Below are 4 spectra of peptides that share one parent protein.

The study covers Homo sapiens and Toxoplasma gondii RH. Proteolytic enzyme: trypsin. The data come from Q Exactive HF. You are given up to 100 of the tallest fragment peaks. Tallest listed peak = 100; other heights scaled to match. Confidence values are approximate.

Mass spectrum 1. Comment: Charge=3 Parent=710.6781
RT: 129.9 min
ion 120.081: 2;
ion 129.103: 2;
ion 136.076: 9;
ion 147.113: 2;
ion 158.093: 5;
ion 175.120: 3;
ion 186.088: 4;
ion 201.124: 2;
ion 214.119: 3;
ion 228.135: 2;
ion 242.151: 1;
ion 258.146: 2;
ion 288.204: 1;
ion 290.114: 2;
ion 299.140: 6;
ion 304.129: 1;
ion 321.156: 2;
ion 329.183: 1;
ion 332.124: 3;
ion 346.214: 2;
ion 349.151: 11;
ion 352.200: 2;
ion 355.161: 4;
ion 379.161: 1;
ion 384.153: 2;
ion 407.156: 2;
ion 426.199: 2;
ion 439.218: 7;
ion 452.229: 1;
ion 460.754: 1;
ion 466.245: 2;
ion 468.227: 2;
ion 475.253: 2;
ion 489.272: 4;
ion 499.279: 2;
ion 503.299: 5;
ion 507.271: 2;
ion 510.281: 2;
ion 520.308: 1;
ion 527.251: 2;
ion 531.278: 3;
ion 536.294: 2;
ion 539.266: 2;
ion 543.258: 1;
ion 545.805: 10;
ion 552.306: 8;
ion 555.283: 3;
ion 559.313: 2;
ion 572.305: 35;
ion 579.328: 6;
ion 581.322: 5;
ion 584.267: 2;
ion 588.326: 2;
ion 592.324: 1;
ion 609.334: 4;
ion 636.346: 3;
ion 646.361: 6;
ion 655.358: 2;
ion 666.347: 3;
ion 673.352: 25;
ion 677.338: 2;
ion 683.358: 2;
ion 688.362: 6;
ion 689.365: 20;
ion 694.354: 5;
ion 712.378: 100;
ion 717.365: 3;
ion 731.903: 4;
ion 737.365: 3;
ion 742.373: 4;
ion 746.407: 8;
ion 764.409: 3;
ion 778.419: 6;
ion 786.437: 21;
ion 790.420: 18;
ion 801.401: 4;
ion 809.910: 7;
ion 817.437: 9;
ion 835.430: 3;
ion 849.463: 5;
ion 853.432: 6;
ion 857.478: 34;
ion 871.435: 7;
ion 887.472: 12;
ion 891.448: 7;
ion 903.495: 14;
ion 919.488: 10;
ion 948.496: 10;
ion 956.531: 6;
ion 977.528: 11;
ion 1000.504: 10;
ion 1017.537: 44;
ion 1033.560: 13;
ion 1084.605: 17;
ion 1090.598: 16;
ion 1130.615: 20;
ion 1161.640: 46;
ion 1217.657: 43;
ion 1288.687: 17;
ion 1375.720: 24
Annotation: 147.11 (y1), 439.22 (y3), 552.31 (y4), 689.37 (y5), 790.42 (y6), 903.50 (y7), 1017.54 (y8), 1130.62 (y9), 1217.66 (y10), 609.33 (y10²⁺), 1288.69 (y11), 1375.72 (y12), 688.36 (y12²⁺), 809.91 (y15²⁺), 891.45 (y16²⁺), 186.09 (b2), 349.15 (b3), 129.10 (y1-H2O), 258.15 (y2-H2O), 1000.50 (y8-NH3), 636.35 (y11-NH3²⁺), 801.40 (y15-NH3²⁺), 332.12 (b3-NH3), 158.09 (a2), 321.16 (a3), 329.18 (internal NLT), 352.20 (internal LTH), 384.15 (internal YYG), 407.16 (internal YGGE), 466.25 (internal NLTH), 543.26 (internal HLYE), 136.08 (imm. Y)
Possible peptides:
1) NAYYGGESASLNLTHLYEK, probability 99%

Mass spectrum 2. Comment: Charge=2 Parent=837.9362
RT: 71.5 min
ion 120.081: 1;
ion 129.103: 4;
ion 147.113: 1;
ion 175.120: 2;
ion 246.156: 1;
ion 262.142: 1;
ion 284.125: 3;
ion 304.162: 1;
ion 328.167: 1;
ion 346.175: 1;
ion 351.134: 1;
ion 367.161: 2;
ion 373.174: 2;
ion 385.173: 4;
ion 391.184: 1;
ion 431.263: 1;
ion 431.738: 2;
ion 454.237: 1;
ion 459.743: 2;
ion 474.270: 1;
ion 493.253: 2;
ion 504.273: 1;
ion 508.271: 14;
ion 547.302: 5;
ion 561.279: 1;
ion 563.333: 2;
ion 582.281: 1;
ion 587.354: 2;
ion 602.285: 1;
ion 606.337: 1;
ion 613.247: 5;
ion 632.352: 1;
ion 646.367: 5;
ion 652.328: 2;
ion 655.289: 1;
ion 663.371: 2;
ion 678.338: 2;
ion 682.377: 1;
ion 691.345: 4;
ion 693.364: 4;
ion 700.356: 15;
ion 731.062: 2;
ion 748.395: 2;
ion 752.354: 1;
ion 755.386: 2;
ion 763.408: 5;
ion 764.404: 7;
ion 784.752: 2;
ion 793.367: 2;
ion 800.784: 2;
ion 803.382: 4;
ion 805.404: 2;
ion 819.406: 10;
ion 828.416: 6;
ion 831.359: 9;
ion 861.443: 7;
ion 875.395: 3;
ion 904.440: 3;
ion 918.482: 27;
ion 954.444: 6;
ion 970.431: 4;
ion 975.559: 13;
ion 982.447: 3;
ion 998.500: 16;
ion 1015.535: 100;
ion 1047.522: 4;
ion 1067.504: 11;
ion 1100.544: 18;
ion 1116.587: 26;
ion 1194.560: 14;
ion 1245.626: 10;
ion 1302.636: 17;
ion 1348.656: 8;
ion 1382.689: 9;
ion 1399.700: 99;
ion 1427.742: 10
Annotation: 175.12 (y1), 493.25 (y4), 606.34 (y5), 693.36 (y6), 918.48 (y8), 459.74 (y8²⁺), 1015.54 (y9), 508.27 (y9²⁺), 1116.59 (y10), 1245.63 (y11), 1302.64 (y12), 1399.70 (y13), 700.36 (y13²⁺), 764.40 (y14²⁺), 998.50 (y9-NH3), 691.35 (y13-H2O²⁺), 284.13 (internal PGE), 385.17 (internal PGET), 120.08 (imm. F)
Possible peptides:
1) FKPGETPPQSLGFNR, probability 99%

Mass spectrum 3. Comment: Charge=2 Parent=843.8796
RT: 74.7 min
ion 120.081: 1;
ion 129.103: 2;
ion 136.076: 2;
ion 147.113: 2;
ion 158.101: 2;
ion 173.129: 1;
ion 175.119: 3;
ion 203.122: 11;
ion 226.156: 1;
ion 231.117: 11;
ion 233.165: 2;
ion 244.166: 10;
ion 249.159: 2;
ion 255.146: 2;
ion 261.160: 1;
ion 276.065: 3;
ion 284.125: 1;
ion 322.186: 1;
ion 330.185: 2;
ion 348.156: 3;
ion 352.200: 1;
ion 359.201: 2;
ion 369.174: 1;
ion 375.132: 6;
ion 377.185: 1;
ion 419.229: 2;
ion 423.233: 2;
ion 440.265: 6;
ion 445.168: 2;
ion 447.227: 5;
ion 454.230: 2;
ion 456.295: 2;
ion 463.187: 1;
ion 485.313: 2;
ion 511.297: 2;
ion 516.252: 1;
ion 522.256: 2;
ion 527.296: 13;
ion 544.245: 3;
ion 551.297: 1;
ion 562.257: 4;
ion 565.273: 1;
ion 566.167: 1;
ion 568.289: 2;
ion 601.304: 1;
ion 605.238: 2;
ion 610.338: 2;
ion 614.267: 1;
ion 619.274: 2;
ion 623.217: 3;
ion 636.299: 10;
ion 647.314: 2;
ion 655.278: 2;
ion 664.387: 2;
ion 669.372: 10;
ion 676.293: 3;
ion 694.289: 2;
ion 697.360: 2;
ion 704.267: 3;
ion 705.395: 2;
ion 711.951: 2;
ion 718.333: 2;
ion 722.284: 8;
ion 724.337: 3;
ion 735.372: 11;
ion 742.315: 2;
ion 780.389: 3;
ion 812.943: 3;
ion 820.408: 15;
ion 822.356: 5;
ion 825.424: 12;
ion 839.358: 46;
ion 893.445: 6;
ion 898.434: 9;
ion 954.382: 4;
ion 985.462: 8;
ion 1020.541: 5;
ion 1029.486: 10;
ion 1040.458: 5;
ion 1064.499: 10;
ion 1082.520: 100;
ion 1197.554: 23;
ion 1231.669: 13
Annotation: 147.11 (y1), 244.17 (y2), 522.26 (y4), 636.30 (y5), 735.37 (y6), 898.43 (y7), 985.46 (y8), 1082.52 (y9), 1197.55 (y10), 231.12 (b2), 330.19 (b3), 605.24 (b5), 129.10 (y1-H2O), 226.16 (y2-H2O), 619.27 (y5-NH3), 1064.50 (y9-H2O), 203.12 (a2), 276.07 (internal C(cam)D), 348.16 (internal PSY), 375.13 (internal VC(cam)D), 377.19 (internal YVN), 447.23 (internal PSYV), 724.34 (internal PSYVNY), 136.08 (imm. Y)
Possible peptides:
1) MVVC(cam)DPSYVNYDPK, probability 99%

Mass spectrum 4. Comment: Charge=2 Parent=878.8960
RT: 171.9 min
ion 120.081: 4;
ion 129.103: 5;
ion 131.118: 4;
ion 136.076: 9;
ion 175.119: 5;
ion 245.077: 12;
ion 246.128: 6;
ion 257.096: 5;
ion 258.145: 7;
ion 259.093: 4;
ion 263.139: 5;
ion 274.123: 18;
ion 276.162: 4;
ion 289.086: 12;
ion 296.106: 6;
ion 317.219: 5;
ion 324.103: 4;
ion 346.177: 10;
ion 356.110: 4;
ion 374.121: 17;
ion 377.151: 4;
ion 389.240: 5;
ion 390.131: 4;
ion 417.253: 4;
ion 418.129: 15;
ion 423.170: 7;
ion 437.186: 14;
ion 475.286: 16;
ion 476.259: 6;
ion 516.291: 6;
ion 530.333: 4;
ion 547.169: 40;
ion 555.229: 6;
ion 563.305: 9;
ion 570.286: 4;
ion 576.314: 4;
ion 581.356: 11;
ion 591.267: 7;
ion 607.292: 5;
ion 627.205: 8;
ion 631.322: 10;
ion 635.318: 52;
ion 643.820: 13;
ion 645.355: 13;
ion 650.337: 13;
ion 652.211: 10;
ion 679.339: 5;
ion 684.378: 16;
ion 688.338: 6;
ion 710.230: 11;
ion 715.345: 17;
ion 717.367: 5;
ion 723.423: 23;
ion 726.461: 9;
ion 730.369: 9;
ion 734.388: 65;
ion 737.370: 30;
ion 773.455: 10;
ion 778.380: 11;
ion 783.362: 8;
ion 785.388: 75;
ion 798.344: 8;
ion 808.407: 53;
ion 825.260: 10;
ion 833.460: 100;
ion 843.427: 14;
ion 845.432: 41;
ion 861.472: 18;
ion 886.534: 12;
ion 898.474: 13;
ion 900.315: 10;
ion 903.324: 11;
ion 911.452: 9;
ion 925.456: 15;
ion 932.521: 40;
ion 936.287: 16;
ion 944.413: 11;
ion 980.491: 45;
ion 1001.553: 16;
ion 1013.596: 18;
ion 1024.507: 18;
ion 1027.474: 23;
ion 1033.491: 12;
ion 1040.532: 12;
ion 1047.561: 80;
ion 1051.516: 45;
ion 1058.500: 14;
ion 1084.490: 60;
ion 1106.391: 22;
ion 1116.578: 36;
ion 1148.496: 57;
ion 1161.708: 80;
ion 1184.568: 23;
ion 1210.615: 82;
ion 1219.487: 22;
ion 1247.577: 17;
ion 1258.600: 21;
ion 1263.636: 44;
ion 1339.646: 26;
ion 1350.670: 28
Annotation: 317.22 (y3), 475.29 (y5), 635.32 (y6), 734.39 (y7), 833.46 (y8), 932.52 (y9), 1047.56 (y10), 1210.62 (y11), 1339.65 (y12), 289.09 (b2), 418.13 (b3), 547.17 (b4), 710.23 (b5), 825.26 (b6), 129.10 (y1-H2O), 717.37 (y7-NH3), 783.36 (y14-H2O²⁺), 390.13 (a3), 356.11 (internal DEE-H2O), 374.12 (internal DEE), 136.08 (imm. Y)
Possible peptides:
1) (ac)-MDEEYDVVVC(cam)GTGLK, probability 99%

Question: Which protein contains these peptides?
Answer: Rab GDP dissociation inhibitor (BN1205_047060, B9PUM5, Toxoplasma gondii).

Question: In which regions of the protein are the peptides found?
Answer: MDEEYDVVVCGTGLK (1-15), NAYYGGESASLNLTHLYEK (36-54), FKPGETPPQSLGFNR (55-69), MVVCDPSYVNYDPK (289-302).

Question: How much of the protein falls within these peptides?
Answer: Coverage 14% (63/456 residues).